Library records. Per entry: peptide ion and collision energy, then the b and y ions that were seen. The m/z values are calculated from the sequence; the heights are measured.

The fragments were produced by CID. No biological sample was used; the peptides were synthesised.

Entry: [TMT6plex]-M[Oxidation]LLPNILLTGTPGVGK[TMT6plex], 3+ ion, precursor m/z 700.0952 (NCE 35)
343.724	20	y5^2
376.276	16	y1
377.206	3	b1
394.247	4	y6^2
422.758	1	y7^2
433.297	69	y2
473.282	8	y8^2
490.290	3	b2
529.824	3	y9^2
532.366	13	y3
586.366	4	y10^2
589.387	34	y4
603.374	12	b3
642.908	3	y11^2
686.440	100	y5
748.456	1	y13^2
787.488	11	y6
804.998	4	y14^2
814.469	7	b5
844.509	16	y7
861.540	14	y15^2
927.553	34	b6
945.557	5	y8
1040.638	19	b7
1058.641	1	y9
1153.722	14	b8
1254.769	6	b9
1311.791	1	b10
1412.839	10	b11

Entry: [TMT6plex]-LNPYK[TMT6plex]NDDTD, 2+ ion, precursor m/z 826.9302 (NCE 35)
343.254	10	b1
457.297	18	b2
537.839	8	b5^2
554.350	2	b3
579.189	1	y5
594.861	6	b6^2
598.785	2	y8^2
652.374	68	b7^2
655.807	3	y9^2
709.888	100	b8^2
717.413	7	b4
760.411	13	b9^2
936.447	4	y6
1074.671	3	b5
1099.510	3	y7
1196.563	22	y8
1310.606	13	y9

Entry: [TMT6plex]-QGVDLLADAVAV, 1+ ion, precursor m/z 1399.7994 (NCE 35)
514.319	3	b3
629.346	27	b4
742.430	13	b5
855.514	24	b6
926.551	19	b7
1041.578	72	b8
1042.578	5	y11
1112.615	51	b9
1211.683	100	b10
1282.720	66	b11

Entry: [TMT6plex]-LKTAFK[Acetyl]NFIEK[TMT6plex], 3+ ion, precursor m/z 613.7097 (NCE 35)
286.702	1	b3^2
309.705	2	y3^2
322.221	1	b4^2
343.254	1	b1
376.276	47	y1
383.239	3	y4^2
395.755	1	b5^2
440.260	4	y5^2
471.349	12	b2
480.808	15	b6^2
505.318	100	y2
525.313	10	y6^2
537.829	23	b7^2
572.397	6	b3
598.847	17	y7^2
618.402	28	y3
634.366	2	y8^2
643.434	7	b4
667.905	57	b9^2
684.890	3	y9^2
732.427	27	b10^2
765.471	24	y4
790.502	9	b5
879.514	16	y5
960.608	6	b6
1049.619	1	y6
1074.651	2	b7

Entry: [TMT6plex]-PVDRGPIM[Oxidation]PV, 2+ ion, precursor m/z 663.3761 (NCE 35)
215.139	13	y2
362.174	5	y3
377.724	1	b5^2
426.291	8	b2
475.258	6	y4
482.793	21	b7^2
500.268	3	y9^2
541.318	100	b3
556.310	75	b8^2
572.311	9	y5
604.837	48	b9^2
629.333	8	y6
697.419	12	b4
754.441	9	b5
785.434	64	y7
900.461	6	y8
964.578	14	b7
999.529	3	y9
1111.613	21	b8

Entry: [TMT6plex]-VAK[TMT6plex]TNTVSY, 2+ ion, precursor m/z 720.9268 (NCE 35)
269.113	1	y2
329.239	8	b1
400.276	3	b2
429.794	4	b4^2
469.229	1	y4
486.816	20	b5^2
521.293	1	y7^2
537.340	64	b6^2
586.874	100	b7^2
630.390	79	b8^2
684.320	2	y6
757.534	4	b3
858.581	1	b4
972.624	3	b5
1041.578	6	y7
1073.672	2	b6
1112.615	14	y8
1172.740	1	b7

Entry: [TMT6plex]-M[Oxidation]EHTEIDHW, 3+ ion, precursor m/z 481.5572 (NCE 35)
205.097	22	y1
285.637	3	y4^2
322.157	12	b3^2
342.156	10	y2
350.158	15	y5^2
372.681	12	b4^2
377.206	20	b1
400.682	100	y6^2
437.202	20	b5^2
457.183	12	y3
469.212	83	y7^2
493.744	5	b6^2
506.248	7	b2
533.733	3	y8^2
551.258	37	b7^2
570.267	22	y4
619.787	100	b8^2
643.307	15	b3
699.310	15	y5
800.357	10	y6
1101.508	7	b7

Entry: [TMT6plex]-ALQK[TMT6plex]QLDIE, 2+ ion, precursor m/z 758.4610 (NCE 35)
301.207	33	b1
376.171	100	y3
414.291	38	b2
487.790	2	y6^2
489.255	36	y4
514.337	11	b5^2
542.350	84	b3
551.819	1	y7^2
570.879	8	b6^2
608.361	2	y8^2
617.314	2	y5
628.392	13	b7^2
684.934	3	b8^2
899.608	2	b4
974.572	58	y6
1027.666	36	b5
1102.631	33	y7
1140.750	49	b6
1215.715	39	y8

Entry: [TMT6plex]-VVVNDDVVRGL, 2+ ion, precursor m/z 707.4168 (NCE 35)
329.239	22	b1
329.698	2	y6^2
345.224	17	y3
428.307	22	b2
444.293	5	y4
527.375	24	b3
543.361	78	y5
613.359	46	b9^2
641.418	100	b4
658.388	71	y6
756.445	54	b5
773.415	7	y7
871.472	78	b6
887.458	15	y8
970.541	22	b7
986.527	24	y9
1069.609	20	b8
1085.595	41	y10

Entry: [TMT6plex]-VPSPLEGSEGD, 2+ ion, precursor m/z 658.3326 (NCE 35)
320.109	15	y3
329.239	47	b1
407.141	8	y4
426.291	25	b2
464.162	43	y5
513.323	60	b3
593.205	78	y6
610.376	8	b4
706.289	5	y7
723.460	85	b5
803.342	55	y8
852.503	100	b6
890.374	3	y9
909.524	73	b7
987.427	60	y10
996.556	40	b8
1125.599	10	b9

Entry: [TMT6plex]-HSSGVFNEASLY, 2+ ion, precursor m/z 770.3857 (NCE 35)
295.165	4	y2
367.229	2	b1
453.234	2	y4
454.261	2	b2
479.751	8	b7^2
541.293	2	b3
544.272	35	b8^2
579.791	73	b9^2
598.315	2	b4
623.307	100	b10^2
679.849	78	b11^2
696.320	4	y6
697.383	18	b5
843.388	6	y7
844.451	18	b6
958.494	8	b7
1087.537	12	b8
1158.574	16	b9
1245.606	10	b10

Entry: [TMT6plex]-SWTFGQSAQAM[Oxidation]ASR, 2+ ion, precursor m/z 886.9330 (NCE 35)
604.329	100	b3
751.398	100	b4
837.388	100	y8
936.478	100	b6